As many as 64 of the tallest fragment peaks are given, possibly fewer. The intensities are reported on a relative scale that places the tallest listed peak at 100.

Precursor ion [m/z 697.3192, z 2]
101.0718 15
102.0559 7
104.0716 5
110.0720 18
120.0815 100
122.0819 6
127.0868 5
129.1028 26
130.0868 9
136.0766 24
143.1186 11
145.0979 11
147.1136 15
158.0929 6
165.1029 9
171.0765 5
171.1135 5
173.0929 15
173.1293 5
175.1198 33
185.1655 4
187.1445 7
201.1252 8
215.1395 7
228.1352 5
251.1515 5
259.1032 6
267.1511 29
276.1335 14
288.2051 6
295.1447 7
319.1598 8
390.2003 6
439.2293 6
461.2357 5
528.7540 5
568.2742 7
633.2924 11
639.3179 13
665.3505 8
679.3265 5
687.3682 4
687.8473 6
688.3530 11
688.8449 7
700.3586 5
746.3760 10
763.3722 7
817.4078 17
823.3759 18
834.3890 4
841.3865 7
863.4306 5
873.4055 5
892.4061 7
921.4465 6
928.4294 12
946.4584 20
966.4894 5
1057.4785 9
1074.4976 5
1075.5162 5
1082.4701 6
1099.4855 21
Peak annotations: y_1 at 175.12; y_3 at 439.23; y_4 at 568.27; y_5 at 639.32; y_6 at 841.39; y_9 at 1099.49; b_2 at 295.14; y_1-17 at 158.09; y_6-18 at 823.38; a_2 at 267.15; internal-GNS at 259.10; Imm-E at 102.06; Imm-F at 120.08; Imm-Y at 136.08
Top hit: FFGNSW(ox)AETYR
Confidence: 90%
Chemical formula: C65H84N16O19 | Monoisotopic mass: 1392.6099 Da | Error: +10.0 ppm | Matched intensity: 40% | Protein's organism: Homo sapiens | Residues whose order the peaks leave open: G3-S5, T9-Y10

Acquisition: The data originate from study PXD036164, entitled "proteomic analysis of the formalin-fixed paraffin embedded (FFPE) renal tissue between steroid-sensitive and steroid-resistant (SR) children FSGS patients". The sample was obtained from Homo sapiens. Experimental condition: material: kidney biopsy, formalin-fixed paraffin-embedded; clinical group: focal segmental glomerulosclerosis (children). The digesting enzyme was trypsin. Mass spectrometer: Q Exactive HF. Fragmentation method: HCD.